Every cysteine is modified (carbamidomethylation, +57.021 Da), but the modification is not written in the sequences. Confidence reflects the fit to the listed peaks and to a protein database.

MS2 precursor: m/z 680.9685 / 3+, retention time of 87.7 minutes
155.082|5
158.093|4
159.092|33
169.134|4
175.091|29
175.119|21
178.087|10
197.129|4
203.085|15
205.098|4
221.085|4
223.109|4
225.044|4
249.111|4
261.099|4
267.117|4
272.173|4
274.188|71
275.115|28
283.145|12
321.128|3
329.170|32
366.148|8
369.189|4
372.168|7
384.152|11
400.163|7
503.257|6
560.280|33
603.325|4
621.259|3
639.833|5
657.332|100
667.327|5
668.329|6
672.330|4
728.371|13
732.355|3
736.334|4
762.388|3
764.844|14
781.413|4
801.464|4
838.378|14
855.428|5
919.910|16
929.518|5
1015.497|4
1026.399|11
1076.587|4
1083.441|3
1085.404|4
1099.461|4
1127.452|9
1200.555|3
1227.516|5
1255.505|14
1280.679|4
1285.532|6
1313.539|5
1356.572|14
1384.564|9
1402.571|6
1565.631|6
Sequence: AMYFGGVYDTWAPGGGDVR with a sodium ion in place of a proton (+21.982 Da); the site is not settled (0.90)
Protein match: Photosystem II CP43 reaction center protein (psbC, P10898)
Taxon: Chlamydomonas reinhardtii
Marked peaks: internal PG (155.082), y1-NH3 (158.093), immonium W (159.092), a2 (175.091), y1 (175.119), b2 (203.085), internal FG (205.098), y2 (274.188), y7^2 (329.170), b3 (366.148), internal PGGGD (384.152), y5 (503.257), y6 (560.280), y7 (657.332), y8 (728.371), y14^2 (736.334), y15^2 (764.844), y16^2 (838.378), y17^2 (919.910), y10 (1015.497), b9 (1026.399), a10 (1099.461), b10 (1127.452), a11 (1285.532), b11 (1313.539), a12 (1356.572), b12 (1384.564)

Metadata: The analysed material came from Chlamydomonas reinhardtii. The study examines how the LHC-like protein LHL4, induced by UV-B and blue light photoreceptor signalling in Chlamydomonas reinhardtii, protects photosystem II under light stress. Crosslinking mass spectrometry was applied to LHL4-containing blue native gel bands from thylakoids to map its interaction with monomeric photosystem II core complexes. Mildly lysed cells crosslinked with DMTMM, thylakoids purified and separated by BN-PAGE; LHL4 bands excised, re-crosslinked, in-gel digested; 180 min LC gradient, Orbitrap Exploris 480, stepped HCD, charge 3-8. Digestion of the proteins employed trypsin. Run on Orbitrap Exploris 480.